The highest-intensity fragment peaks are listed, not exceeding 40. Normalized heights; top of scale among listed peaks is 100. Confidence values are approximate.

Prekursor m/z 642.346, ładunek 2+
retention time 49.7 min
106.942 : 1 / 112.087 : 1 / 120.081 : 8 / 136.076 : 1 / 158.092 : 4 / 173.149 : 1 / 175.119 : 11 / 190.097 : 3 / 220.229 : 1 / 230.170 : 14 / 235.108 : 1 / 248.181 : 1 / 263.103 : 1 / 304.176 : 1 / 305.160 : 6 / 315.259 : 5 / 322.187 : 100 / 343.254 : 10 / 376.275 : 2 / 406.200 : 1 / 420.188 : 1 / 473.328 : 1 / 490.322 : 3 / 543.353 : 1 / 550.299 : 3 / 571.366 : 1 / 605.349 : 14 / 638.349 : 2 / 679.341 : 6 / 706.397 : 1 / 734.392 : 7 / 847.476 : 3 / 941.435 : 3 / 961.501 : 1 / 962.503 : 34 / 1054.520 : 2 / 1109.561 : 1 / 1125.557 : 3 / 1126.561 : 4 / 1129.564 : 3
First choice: [TMT6plex]-IFDELDFR - firm
Modifications: a TMT 6/10/11-plex tag on the N-terminus
Share of listed intensity explained: 89%
Bonds covered: 7 of 7
Measured neutral mass: 1282.677 Da
Order not fixed by the main ion series: none
Labelled peaks:
322.19	y2
962.50	b6
230.17	intact tag
605.35	b3
175.12	y1
343.25	b1
120.08	imm. F
734.39	b4
679.34	y5
305.16	y2-17
315.26	a1
158.09	y1-17
941.44	y7
490.32	b2
847.48	b5
550.30	y4
112.09	imm. R-17
1109.56	b7
235.11	internal FD-28
420.19	y3-17
706.40	a4
263.10	internal FD
304.18	y2-18

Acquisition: organism=Oceanidesulfovibrio marinus. The sample: run type: fraction series; strain: CS1; material: cells. Digested with trypsin. Instrument and fragmentation method: Q Exactive Plus, HCD.